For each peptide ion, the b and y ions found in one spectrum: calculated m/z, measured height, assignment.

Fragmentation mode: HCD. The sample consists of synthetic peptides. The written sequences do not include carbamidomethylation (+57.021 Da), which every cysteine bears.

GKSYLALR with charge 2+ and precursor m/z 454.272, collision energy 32
175.119 11 y1
186.124 32 b2
273.156 5 b3
288.203 3 y2
359.240 11 y3
425.761 3 y7++
436.219 1 b4
472.324 18 y4
635.388 28 y5
722.420 100 y6

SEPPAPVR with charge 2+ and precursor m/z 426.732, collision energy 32
175.119 6 y1
217.082 14 b2
270.169 43 y5++
318.695 100 y6++
371.240 16 y3
442.277 11 y4
539.330 96 y5
636.383 53 y6

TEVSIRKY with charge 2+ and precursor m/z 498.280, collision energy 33
182.081 6 y1
231.098 74 b2
310.176 6 y2
330.166 3 b3
333.700 3 y5++
383.235 16 y6++
447.756 5 y7++
466.277 7 y3
579.361 11 y4
666.393 83 y5
686.383 2 b6
765.462 100 y6
814.478 2 b7
894.504 9 y7

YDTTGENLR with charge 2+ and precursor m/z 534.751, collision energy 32
175.119 12 y1
279.098 58 b2
288.203 3 y2
345.182 6 y6++
380.145 8 b3
402.246 16 y3
531.289 12 y4
588.310 100 y5
689.358 71 y6
790.405 100 y7
905.432 54 y8

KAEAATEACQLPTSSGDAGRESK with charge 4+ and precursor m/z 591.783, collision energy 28
147.113 3 y1
234.145 2 y2
324.177 2 y6++
386.695 5 b8++
397.858 13 y12+++
466.711 3 b9++
471.256 4 b5
497.233 6 y10++
530.740 3 b10++
531.583 2 y15+++
547.757 8 y11++
572.304 3 b6
587.282 10 b11++
596.284 100 y12++
647.347 6 y6
652.826 15 y13++
686.332 1 b13++
701.346 11 b7
716.855 7 y14++
772.384 13 b8
796.870 5 y15++
819.396 3 y8
832.389 2 y16++
906.428 3 y9
932.414 5 b9
993.460 7 y10
1060.473 11 b10
1094.507 4 y11
1173.557 3 b11
1191.560 3 y12

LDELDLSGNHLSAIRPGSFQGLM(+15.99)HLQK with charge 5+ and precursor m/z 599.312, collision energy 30
147.113 15 y1
229.118 100 b2
263.161 3 y4++
275.171 13 y2
358.161 47 b3
388.255 10 y3
393.221 2 y6++
421.731 5 y7++
471.245 3 b4
525.314 12 y4
547.759 1 b10++
559.295 2 y9++
586.272 4 b5
595.986 2 y16+++
631.322 19 y11++
633.680 4 y17+++
672.350 17 y5
679.367 17 y18+++
679.848 5 y12++
699.356 4 b6
717.381 9 y19+++
736.388 24 y20+++
757.898 4 y13++
765.399 83 y21+++
785.434 10 y6
803.094 39 y22+++
814.440 14 y14++
841.436 62 y23+++
842.455 40 y7
849.959 8 y15++
879.131 27 y24+++
893.475 27 y16++
894.966 4 b17++
950.017 15 y17++
1018.547 4 y18++